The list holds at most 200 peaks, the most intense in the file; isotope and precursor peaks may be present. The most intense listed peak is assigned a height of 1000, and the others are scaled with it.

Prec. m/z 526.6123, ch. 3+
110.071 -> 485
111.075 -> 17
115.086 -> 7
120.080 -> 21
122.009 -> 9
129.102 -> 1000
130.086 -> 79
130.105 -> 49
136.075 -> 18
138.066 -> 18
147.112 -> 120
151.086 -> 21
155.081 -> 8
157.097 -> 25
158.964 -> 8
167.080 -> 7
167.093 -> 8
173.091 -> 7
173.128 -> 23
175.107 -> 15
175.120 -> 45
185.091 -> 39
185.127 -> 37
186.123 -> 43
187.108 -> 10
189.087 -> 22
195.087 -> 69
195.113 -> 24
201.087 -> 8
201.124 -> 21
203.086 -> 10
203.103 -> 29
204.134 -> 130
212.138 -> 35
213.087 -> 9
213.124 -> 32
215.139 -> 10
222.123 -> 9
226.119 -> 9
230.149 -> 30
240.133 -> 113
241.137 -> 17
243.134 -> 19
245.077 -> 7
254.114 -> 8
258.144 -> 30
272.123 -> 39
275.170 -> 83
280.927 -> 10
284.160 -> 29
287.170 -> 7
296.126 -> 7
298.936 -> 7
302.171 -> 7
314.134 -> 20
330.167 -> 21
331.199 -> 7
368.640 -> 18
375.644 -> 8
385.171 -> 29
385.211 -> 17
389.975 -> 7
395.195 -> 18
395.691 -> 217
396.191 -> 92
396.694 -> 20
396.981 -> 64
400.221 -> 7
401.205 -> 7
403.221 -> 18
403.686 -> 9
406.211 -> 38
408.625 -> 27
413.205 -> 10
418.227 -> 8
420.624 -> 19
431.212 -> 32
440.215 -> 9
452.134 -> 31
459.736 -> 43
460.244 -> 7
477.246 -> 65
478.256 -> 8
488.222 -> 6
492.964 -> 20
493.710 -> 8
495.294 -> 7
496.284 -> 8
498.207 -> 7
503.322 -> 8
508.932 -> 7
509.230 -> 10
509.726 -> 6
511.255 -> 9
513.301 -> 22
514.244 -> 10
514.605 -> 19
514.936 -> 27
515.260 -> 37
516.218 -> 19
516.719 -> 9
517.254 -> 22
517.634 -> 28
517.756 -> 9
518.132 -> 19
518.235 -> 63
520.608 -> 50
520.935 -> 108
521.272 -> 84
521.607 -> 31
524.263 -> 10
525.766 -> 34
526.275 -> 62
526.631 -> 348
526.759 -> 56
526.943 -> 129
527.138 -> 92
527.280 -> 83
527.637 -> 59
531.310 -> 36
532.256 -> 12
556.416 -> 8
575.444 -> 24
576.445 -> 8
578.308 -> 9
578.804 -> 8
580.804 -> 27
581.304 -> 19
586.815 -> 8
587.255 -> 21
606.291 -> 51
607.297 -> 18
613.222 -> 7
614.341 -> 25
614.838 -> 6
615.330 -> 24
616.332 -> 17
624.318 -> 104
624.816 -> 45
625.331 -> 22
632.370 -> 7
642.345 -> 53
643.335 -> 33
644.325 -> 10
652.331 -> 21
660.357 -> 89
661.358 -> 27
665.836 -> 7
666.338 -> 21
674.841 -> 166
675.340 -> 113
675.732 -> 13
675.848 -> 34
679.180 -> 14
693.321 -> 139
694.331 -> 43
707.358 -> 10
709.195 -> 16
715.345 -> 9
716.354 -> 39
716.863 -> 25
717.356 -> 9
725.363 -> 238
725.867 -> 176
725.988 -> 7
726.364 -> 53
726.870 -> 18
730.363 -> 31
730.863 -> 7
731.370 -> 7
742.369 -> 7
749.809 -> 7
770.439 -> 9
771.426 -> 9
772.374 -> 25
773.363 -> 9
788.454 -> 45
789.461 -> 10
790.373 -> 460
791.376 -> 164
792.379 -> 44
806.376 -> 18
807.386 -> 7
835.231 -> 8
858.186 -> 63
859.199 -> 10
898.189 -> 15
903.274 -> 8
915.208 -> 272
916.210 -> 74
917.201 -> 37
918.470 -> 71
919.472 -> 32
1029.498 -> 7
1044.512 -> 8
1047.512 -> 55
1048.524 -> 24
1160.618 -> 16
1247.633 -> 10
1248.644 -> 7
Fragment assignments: 129.102 -> y1-18, 130.086 -> y1-17, 130.105 -> y1-18 isotope, 147.112 -> y1, 157.097 -> b3-18^2+, 167.080 -> PS-18 internal, 173.091 -> EA-28 internal, 173.128 -> SL-28 internal, 175.107 -> TT-28 internal, 185.091 -> PS internal, 186.123 -> y2-18, 187.108 -> y2-17, 189.087 -> TS internal, 201.087 -> EA internal, 201.124 -> SL internal, 203.086 -> AM internal, 203.103 -> TT internal, 204.134 -> y2, 212.138 -> b2-18, 213.124 -> b2-17, 215.139 -> LE-28 internal, 230.149 -> b2, 243.134 -> LE internal, 258.144 -> y3-17, 275.170 -> y3, 284.160 -> TSL-18 internal, 302.171 -> TSL internal, 314.134 -> PSE internal, 330.167 -> SLE internal, 331.199 -> b3, 385.171 -> PSEA internal, 395.691 -> y8^2+, 396.191 -> y8^2+ isotope, 396.694 -> y8^2+ 2nd isotope, 400.221 -> b4-18, 401.205 -> b4-17, 403.221 -> TTSL internal, 406.211 -> y4, 418.227 -> b4, 431.212 -> TSLE internal, 459.736 -> y9^2+, 477.246 -> y5, 478.256 -> b9-17^2+, 513.301 -> b5-18, 515.260 -> y10-18^2+, 520.608 -> precursor-18^3+, 520.935 -> precursor-17^3+, 521.272 -> precursor-17^3+ isotope, 521.607 -> precursor-17^3+ 2nd isotope, 524.263 -> y10^2+, 531.310 -> b5, 580.804 -> y11^2+, 581.304 -> y11^2+ isotope, 586.815 -> b11^2+, 606.291 -> y6, 607.297 -> y6 isotope, 624.318 -> y12^2+, 624.816 -> y12^2+ isotope, 642.345 -> b6-18, 643.335 -> b6-17, 652.331 -> b12^2+, 660.357 -> b6, 661.358 -> b6 isotope, 665.836 -> y13-18^2+, 674.841 -> y13^2+, 675.340 -> y13^2+ isotope, 675.848 -> y13^2+ 2nd isotope, 693.321 -> y7, 694.331 -> y7 isotope, 707.358 -> b14-18^2+, 716.354 -> b14^2+, 725.363 -> y14^2+, 725.867 -> y14^2+ isotope, 726.364 -> y14^2+ 2nd isotope, 726.870 -> y14^2+ 3rd isotope, 770.439 -> b7-18, 771.426 -> b7-17, 788.454 -> b7, 789.461 -> b7 isotope, 790.373 -> y8, 791.376 -> y8 isotope, 792.379 -> y8 2nd isotope, 918.470 -> y9, 919.472 -> y9 isotope, 1029.498 -> y10-18, 1047.512 -> y10, 1048.524 -> y10 isotope, 1247.633 -> y12, 1248.644 -> y12 isotope
Ranking:
#1 KTTSLEKPSEAMAGK | almost certain
Elemental formula: C66H116N18O24S; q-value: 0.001; Observed mass: 1576.815 Da; Cleavage: one end was not made by the enzyme

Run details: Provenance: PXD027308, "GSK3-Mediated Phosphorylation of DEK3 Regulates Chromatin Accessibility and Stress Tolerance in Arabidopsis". The material is from Arabidopsis thaliana. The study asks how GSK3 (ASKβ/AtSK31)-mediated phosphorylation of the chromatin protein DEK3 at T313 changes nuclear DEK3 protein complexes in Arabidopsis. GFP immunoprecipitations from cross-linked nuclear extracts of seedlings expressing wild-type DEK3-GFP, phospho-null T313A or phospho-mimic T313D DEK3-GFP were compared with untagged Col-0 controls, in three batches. Digestion: trypsin. Spectra were recorded on Q Exactive using HCD fragmentation.